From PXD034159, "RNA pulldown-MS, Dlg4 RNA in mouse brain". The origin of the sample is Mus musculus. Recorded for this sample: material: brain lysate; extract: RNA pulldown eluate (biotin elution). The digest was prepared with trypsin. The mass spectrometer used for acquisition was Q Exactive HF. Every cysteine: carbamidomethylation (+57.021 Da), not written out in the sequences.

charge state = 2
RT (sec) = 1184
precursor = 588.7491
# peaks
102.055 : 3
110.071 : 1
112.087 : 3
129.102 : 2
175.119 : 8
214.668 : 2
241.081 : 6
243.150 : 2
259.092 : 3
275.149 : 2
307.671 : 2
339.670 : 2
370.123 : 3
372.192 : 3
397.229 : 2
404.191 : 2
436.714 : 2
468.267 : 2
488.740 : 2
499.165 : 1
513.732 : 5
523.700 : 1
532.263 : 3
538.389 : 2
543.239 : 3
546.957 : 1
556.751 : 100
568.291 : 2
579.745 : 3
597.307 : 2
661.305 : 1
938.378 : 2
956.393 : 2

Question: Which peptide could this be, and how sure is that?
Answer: (pyro)-QEEEEAM(ox)RR - near certain, 99%

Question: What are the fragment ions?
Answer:
m/z 175.119: y1
m/z 275.149: y4++
m/z 339.670: y5++
m/z 404.191: y6++
m/z 241.081: b2
m/z 370.123: b3
m/z 499.165: b4
m/z 532.263: y4-NH3
m/z 243.150: y4-CH4SO++
m/z 661.305: y5-NH3
m/z 307.671: y5-CH4SO++
m/z 372.192: y6-CH4SO++
m/z 938.378: b8-CH4SO
m/z 556.751: parent-CH4SO++
m/z 579.745: parent-H2O++
m/z 102.055: immonium E
m/z 112.087: immonium R-NH3